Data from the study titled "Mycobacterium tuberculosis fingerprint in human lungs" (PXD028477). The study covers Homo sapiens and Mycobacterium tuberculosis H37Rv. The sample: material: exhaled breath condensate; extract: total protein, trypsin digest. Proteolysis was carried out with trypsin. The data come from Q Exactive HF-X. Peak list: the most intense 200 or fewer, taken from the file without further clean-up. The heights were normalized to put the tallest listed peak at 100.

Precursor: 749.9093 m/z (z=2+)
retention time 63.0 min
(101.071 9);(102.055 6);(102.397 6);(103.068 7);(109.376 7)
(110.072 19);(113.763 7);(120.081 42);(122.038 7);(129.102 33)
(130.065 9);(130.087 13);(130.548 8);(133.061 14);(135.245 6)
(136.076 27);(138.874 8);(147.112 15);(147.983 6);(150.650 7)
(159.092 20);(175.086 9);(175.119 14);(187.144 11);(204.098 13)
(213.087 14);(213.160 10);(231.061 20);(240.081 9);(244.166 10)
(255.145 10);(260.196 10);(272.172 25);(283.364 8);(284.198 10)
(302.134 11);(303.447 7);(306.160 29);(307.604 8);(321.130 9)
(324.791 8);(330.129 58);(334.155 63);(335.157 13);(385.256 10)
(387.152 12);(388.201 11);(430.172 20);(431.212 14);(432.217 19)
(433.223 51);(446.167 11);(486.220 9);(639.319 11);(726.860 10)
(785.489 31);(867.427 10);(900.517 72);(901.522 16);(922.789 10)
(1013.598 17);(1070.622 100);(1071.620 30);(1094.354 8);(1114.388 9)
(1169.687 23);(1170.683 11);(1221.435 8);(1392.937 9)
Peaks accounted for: 175.119: y1 +R; 272.172: y2 +P; 385.256: y3 +L; 785.489: y7; 900.517: y8 +D; 1013.598: y9 +I; 1070.622: y10 +G; 1169.687: y11 +V; 231.061: b2 +DD; 330.129: b3 +V; 486.220: b5 +VG; 255.145: y2-NH3; 302.134: a3; 901.522: y8 isotope; 1071.620: y10 isotope; 1170.683: y11 isotope
Likeliest peptide: DDVVGIDSSIILPR
Confidence: high
PTMs: none; Formula: C65H111N17O23; Precursor mass error: +0.1 ppm; Explained intensity: 39%; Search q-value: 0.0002; Organism: Mycobacterium tuberculosis; Observed mass: 1497.804 Da; Stretches of unproven order: S8-I11